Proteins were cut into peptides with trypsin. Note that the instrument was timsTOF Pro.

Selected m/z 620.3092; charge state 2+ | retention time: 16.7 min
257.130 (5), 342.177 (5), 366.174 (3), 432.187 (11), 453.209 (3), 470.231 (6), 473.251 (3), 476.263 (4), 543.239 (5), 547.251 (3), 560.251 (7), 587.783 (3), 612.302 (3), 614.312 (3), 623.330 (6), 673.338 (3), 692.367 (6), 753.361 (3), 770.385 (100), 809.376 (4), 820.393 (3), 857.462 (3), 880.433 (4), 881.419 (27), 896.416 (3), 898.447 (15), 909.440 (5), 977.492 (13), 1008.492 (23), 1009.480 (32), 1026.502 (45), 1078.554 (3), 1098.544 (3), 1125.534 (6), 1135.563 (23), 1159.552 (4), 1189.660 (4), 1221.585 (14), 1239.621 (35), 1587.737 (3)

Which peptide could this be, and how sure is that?
NVQQPIQHFE
Chance of being right: 99%
Other contenders: none

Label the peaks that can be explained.
342.177 = b3, 432.187 = y3, 453.209 = b4-17, 470.231 = b4, 473.251 = b8(2+), 476.263 = internal-PIQH, 560.251 = y4, 623.330 = internal-PIQHF, 673.338 = y5, 753.361 = y6-17, 770.385 = y6, 880.433 = y7-18, 881.419 = y7-17, 898.447 = y7, 1008.492 = y8-18, 1009.480 = y8-17, 1026.502 = y8, 1239.621 = precursor

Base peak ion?
m/z 770.385 = y6; the last 6 residues (PIQHFE), charge 1+.

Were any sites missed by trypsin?
The peptide contains none.

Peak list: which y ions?
y3, y4, y5, y6, y7 and y8.